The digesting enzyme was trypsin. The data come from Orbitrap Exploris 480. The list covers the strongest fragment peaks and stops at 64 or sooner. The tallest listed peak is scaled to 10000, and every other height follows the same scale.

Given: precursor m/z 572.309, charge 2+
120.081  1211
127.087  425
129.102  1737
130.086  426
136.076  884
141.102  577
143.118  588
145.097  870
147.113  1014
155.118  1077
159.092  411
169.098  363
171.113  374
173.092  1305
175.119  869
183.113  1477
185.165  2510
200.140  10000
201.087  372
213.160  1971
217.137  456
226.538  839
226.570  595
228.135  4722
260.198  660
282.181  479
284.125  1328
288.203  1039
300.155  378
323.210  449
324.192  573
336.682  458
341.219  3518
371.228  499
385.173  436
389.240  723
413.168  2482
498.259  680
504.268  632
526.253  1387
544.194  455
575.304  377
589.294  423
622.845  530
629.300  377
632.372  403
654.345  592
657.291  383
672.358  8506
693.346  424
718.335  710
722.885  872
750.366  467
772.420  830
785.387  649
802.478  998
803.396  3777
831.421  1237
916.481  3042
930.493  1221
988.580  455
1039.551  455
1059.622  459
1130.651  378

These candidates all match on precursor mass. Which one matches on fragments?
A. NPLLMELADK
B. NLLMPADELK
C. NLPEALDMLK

B, that is, NLLMPADELK. The number of matched b and y ions is 2 for A, 11 for B and 4 for C.

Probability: 99%
Marked peaks:
| m/z | ion |
|---|---|
| 200.140 | a2 |
| 672.358 | y6 |
| 228.135 | b2 |
| 803.396 | y7 |
| 341.219 | b3 |
| 916.481 | y8 |
| 413.168 | PADE internal |
| 129.102 | y1-18 |
| 526.253 | PADEL internal |
| 284.125 | PAD internal |
| 147.113 | y1 |
| 389.240 | y3 |
| 260.198 | y2 |
| 785.387 | y7-18 |
| 504.268 | y4 |
| 654.345 | y6-18 |
| 141.102 | PA-28 internal |
| 324.192 | b3-17 |
| 371.228 | y3-18 |
| 336.682 | y6(2+) |
| 323.210 | b3-18 |
| 130.086 | y1-17 |
| 575.304 | y5 |
| 169.098 | PA internal |
Probable co-eluting peptide: VLVLEADDLR (2+), giving y1 175.119, b2 213.160, y2 288.203, y5 589.294, y6 718.335, y7 831.421, y8 930.493